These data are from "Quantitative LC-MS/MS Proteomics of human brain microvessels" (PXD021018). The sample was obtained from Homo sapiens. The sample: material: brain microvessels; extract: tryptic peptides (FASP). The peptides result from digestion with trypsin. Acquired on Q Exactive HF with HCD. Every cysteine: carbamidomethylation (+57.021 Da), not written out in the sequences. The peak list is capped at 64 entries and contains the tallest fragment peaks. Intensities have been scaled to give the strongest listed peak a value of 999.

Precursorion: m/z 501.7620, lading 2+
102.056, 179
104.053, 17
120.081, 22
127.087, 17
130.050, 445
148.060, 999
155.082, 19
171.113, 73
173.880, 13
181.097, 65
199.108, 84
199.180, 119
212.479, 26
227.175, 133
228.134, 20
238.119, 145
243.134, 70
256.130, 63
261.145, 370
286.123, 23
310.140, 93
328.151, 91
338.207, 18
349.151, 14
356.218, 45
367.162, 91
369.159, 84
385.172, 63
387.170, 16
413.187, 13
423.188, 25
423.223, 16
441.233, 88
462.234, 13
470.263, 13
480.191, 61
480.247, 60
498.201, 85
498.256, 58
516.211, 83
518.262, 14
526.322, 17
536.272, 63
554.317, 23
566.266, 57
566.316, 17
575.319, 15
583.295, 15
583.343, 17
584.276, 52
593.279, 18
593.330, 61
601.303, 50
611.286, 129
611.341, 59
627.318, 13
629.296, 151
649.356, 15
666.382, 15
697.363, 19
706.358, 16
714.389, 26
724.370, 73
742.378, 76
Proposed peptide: MGPTELLIE - 99%
Modifications: none
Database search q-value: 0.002
Organism: Homo sapiens
Precursor neutral mass: 1001.509 Da
Residues whose order the peaks leave open: M1-P3
Assignments: 148.060 y1 | 130.050 y1-H2O | 261.145 y2 | 102.056 Imm-E | 629.296 b6 | 238.119 int(GPT-H2O) | 227.175 int(LL) | 611.286 b6-H2O | 199.180 int(LL-CO) | 310.140 int(PTE-H2O) | 328.151 int(PTE) | 441.233 int(PTEL) | 498.201 b5-H2O | 369.159 b4-H2O | 199.108 int(PT) | 516.211 b5 | 742.378 b7 | 724.370 b7-H2O | 171.113 int(PT-CO) | 243.134 y2-H2O | 181.097 int(PT-H2O) | 256.130 int(GPT) | 385.172 int(GPTE) | 601.303 a6 | 356.218 y3-H2O | 714.389 a7 | 286.123 b3 | 554.317 int(PTELL) | 155.082 int(GP) | 104.053 Imm-M | 127.087 int(GP-CO) | 387.170 b4